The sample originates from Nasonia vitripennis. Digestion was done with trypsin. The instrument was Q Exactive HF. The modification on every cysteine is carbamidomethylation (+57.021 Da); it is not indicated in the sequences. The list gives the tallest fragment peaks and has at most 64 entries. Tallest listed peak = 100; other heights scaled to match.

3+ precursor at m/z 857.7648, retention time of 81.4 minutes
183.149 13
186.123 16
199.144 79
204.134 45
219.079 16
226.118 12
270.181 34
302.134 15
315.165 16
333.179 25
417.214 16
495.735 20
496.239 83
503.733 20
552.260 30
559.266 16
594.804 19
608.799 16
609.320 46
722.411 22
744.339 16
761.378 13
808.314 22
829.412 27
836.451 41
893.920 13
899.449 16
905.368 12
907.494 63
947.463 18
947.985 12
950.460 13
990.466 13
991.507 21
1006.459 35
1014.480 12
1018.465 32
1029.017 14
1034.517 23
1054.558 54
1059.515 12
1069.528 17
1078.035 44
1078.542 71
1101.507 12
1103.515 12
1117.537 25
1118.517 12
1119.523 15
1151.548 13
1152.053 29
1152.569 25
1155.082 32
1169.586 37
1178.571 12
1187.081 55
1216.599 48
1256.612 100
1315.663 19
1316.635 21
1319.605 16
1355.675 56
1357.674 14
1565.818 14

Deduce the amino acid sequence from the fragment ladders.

Taking the precursor at m/z 857.7648 with its charge of 3+, we get a neutral mass of 2570.273 Da.

y series | from C-terminus | start H2O + H+ (19.018):
y2 204.134: +185.116 = perhaps G + K (order unknown)
y3 333.179: +129.045 = E
y4 496.239: +163.060 = Y
y5 609.320: +113.081 = L/I
y6 722.411: +113.091 = L/I
y7 836.451: +114.040 = N
y8 907.494: +71.043 = A
y9 1054.558: +147.064 = F
y10 1169.586: +115.028 = D
y11 1256.612: +87.026 = S
y12 1355.675: +99.063 = V
y14 1565.818: +210.143 = perhaps L/I + P (order unknown)
From: last y ion; to: whole peptide (MH+); difference: 1005.46 = a gap (residues unknown)

From the N-terminus, the b series, with one proton (1.007) as its origin:
b2 199.144: +198.137 = possibly V + V
b3 270.181: +71.037 = A
b4 417.214: +147.033 = M(+15.99)
b? 1006.459: +589.245 = a gap (residues unknown)
b? 1103.515: +97.056 = P
b? 1216.599: +113.084 = L/I
b? 1315.663: +99.064 = V

What the steps support is <gap 198.137>AM[Oxidation]<gap 589.245>PLVSDFANLLYE<gap 185.116>; they leave the rest open. Any L could be I.

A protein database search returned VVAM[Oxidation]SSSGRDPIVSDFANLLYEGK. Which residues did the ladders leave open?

Gap 198.137 -> VV (198.137)
Gap 589.245 -> SSSGRD (589.246)
Gap 185.116 -> GK (185.116)
Its calculated mass is 2570.269 Da, and the precursor gives 2570.273.

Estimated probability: 99%
Fragment assignments:
y2 204.13
y3 333.18
y4 496.24
y5 609.32
y6 722.41
y7 836.45
y8 907.49
y9 1054.56
y10 1169.59
y11 1256.61
y12 1355.68
y14 1565.82
y19^2+ 1034.52
y20^2+ 1078.04
y21^2+ 1151.55
y22^2+ 1187.08
b2 199.14
b3 270.18
b4 417.21
b10 1006.46
b10^2+ 503.73
b11 1103.52
b11^2+ 552.26
b12 1216.60
b12^2+ 608.80
b13 1315.66
y2-H2O 186.12
y3-H2O 315.17
y10-NH3 1152.57
y20-NH3^2+ 1069.53
y22-NH3^2+ 1178.57
int. AM[Oxidation] 219.08
int. VSD 302.13
y20^2+ iso1 1078.54
y21^2+ iso1 1152.05